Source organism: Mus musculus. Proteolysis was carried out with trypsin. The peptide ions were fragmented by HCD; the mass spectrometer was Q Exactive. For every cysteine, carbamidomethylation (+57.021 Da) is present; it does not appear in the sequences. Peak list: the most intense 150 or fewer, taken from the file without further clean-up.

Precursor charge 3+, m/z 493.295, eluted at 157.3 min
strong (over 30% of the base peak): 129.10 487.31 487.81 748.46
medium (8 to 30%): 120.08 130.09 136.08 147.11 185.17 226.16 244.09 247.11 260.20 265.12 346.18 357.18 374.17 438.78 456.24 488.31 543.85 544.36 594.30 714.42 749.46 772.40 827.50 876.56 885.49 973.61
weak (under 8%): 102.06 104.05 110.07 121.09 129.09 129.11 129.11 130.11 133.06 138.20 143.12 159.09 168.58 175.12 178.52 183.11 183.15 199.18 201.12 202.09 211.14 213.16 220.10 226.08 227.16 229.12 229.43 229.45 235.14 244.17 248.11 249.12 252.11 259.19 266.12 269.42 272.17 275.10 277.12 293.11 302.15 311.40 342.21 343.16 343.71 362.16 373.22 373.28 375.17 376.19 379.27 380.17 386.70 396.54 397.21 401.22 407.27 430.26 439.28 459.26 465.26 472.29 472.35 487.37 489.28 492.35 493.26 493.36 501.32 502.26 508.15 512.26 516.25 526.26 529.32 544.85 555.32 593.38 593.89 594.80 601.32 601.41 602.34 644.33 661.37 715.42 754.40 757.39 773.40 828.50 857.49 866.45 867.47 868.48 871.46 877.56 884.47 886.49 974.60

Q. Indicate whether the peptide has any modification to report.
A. No reportable modification.

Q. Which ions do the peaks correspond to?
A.
- 147.11: y1 +K
- 260.20: y2 +I
- 373.28: y3 +I
- 472.35: y4 +V
- 748.46: y6 +FE
- 876.56: y7 +K
- 438.78: y7²⁺
- 973.61: y8 +P
- 487.31: y8²⁺
- 543.85: y9²⁺ +L
- 593.38: y10²⁺ +V
- 293.11: b2 +EY
- 129.10: y1-H2O
- 130.09: y1-NH3
- 275.10: b2-H2O
- 374.17: b3-H2O
- 601.32: b10-NH3²⁺
- 102.06: a1
- 265.12: a2
- 183.15: int(LP-CO)
- 185.17: int(VL-CO)
- 201.12: int(EV-CO)
- 211.14: int(LP)
- 213.16: int(VL)
- 226.16: int(PK)
- 229.12: int(EV)
- 249.12: int(FE-CO)
- 277.12: int(FE)
- 373.22: int(PKF)
- 376.19: int(FEV)
- 714.42: int(PKFEVI)
- 120.08: imm(F)
- 136.08: imm(Y)
- 121.09: imm(F) iso1
- 227.16: int(PK) iso1
- 266.12: a2 iso1
- 375.17: b3-H2O iso1
- 439.28: y7²⁺ iso1
- 487.81: y8²⁺ iso1
- 488.31: y8²⁺ iso2
- 544.36: y9²⁺ iso1
- 544.85: y9²⁺ iso2
- 593.89: y10²⁺ iso1
- 715.42: int(PKFEVI) iso1
- 749.46: y6 iso1
- 877.56: y7 iso1
- 974.60: y8 iso1

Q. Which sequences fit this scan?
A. EYVLPKFEVIIK
Probability: 99%

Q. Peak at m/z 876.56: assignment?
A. The ion y7 accounts for m/z 876.56: the last 7 residues (KFEVIIK), charge 1+.